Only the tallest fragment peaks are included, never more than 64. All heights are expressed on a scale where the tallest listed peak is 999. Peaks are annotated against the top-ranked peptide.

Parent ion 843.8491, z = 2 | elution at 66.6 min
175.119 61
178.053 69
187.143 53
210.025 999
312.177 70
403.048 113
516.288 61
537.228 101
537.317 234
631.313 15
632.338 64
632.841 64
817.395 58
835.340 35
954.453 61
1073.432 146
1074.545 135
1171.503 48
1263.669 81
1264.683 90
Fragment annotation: {"y1 +R": 175.12, "y5": 516.29, "y6 +D": 631.31, "y7 +W": 817.40, "y8 +H": 954.45, "y10 +GC[Carbamidomethyl]": 1171.50, "p-NH3^2": 835.34}
Proposed peptide: AADEEGC[Carbamidomethyl]HWDNGAVR
Certainty: fairly confident, 90%
PTMs: carbamidomethylation on C7
Formula: C68H99N23O26S
Theoretical neutral mass: 1685.6852 Da
Precursor mass error: -0.9 ppm
Share of listed intensity explained: 13%
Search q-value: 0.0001
Observed mass: 1685.684 Da
Residues whose order the peaks leave open: A1-E5, G6-C7, N11-V14

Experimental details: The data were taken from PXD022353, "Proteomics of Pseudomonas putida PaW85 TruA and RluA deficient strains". Organism of origin: Pseudomonas putida KT2440. The sample: strain: PaW85 (KT2440 isogenic); material: whole cells; genotype: rluA deletion; medium: M9 glucose + casamino acids; time: mid-log phase. The peptides result from digestion with trypsin. Note that the instrument was LTQ Orbitrap XL.